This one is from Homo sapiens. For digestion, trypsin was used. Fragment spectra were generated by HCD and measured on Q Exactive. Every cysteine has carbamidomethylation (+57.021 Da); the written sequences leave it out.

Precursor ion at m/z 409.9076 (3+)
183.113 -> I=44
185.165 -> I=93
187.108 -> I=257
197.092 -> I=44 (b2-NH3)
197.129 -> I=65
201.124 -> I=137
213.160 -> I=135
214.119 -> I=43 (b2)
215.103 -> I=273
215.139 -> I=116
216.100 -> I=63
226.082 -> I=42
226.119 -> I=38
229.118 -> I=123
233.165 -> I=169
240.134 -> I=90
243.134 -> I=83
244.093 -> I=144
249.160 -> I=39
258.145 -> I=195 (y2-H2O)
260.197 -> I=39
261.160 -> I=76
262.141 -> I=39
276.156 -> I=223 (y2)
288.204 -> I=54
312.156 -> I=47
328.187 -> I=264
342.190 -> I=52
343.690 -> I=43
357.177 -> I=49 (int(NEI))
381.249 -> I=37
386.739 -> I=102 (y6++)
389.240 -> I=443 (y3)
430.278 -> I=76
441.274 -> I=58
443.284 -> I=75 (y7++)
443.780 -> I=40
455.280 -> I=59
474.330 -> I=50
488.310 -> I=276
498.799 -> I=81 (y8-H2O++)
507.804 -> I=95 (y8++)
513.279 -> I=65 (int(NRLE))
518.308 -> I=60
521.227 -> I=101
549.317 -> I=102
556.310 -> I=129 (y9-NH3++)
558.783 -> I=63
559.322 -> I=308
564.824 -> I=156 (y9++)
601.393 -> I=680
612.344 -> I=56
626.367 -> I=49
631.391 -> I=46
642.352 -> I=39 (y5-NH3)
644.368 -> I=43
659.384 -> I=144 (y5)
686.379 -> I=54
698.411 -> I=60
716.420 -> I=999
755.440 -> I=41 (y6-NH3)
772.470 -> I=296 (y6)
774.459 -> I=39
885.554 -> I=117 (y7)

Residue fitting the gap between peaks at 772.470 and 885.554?
The spacing of 113.084 matches leucine or isoleucine (L/I), whose residue mass is 113.084.

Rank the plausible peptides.
VNEILNRLEK (confidence 0.99)

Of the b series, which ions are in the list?
b2.